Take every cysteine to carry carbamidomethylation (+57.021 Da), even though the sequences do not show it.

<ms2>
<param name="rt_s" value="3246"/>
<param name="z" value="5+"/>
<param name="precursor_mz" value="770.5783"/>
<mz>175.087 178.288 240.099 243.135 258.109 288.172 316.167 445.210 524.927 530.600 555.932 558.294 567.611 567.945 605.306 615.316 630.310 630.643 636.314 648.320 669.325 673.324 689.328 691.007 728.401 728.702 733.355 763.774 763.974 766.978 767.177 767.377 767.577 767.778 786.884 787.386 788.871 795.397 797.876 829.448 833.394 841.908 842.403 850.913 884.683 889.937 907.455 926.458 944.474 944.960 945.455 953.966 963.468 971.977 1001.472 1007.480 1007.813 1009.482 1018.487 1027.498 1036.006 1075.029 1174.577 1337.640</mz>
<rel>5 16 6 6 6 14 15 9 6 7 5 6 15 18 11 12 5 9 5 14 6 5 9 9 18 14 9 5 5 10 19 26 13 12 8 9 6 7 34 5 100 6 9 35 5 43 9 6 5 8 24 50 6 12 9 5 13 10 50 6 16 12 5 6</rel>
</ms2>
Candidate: W(+15.99)LELGLTDEEKQNQLEQLAEQYDELKHEFEK, more likely than not
Measured neutral mass: 3847.855 Da
Marked peaks: a(1) at 175.087; internal EQ-18 at 240.099; internal LE at 243.135; internal EQ at 258.109; a(2) at 288.172; b(2) at 316.167; b(3) at 445.210; y(13)^3+ at 555.932; b(4) at 558.294; b(5) at 615.316; y(15)^3+ at 636.314; y(10)^2+ at 669.325; y(5) at 689.328; b(6) at 728.401; y(11)^2+ at 733.355; precursor-18^5+ at 766.978; precursor-17^5+ at 767.177; precursor-17^5+ isotope at 767.377; precursor-17^5+ 2nd isotope at 767.577; precursor-17^5+ 3rd isotope at 767.778; b(13)^2+ at 786.884; b(13)^2+ isotope at 787.386; y(12)-18^2+ at 788.871; y(12)^2+ at 797.876; b(7) at 829.448; y(13)^2+ at 833.394; b(14)-18^2+ at 841.908; b(14)-17^2+ at 842.403; b(14)^2+ at 850.913; y(14)^2+ at 889.937; b(15)^2+ at 907.455; b(8)-18 at 926.458; b(8) at 944.474; y(15)-18^2+ at 944.960; y(15)-17^2+ at 945.455; y(15)^2+ at 953.966; b(16)-17^2+ at 963.468; b(16)^2+ at 971.977; y(24)^3+ at 1007.480; y(24)^3+ isotope at 1007.813; y(16)-18^2+ at 1009.482; y(16)^2+ at 1018.487; b(17)-17^2+ at 1027.498; b(17)^2+ at 1036.006; y(17)^2+ at 1075.029; y(9) at 1174.577; y(10) at 1337.640

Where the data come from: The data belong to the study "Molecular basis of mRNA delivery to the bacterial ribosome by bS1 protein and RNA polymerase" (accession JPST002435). Source species: Escherichia coli. Conditions of this sample: fraction: peptide SEC fraction 6. Proteolytic enzyme: trypsin. Fragmentation was carried out by HCD, with Orbitrap Fusion Lumos as the instrument.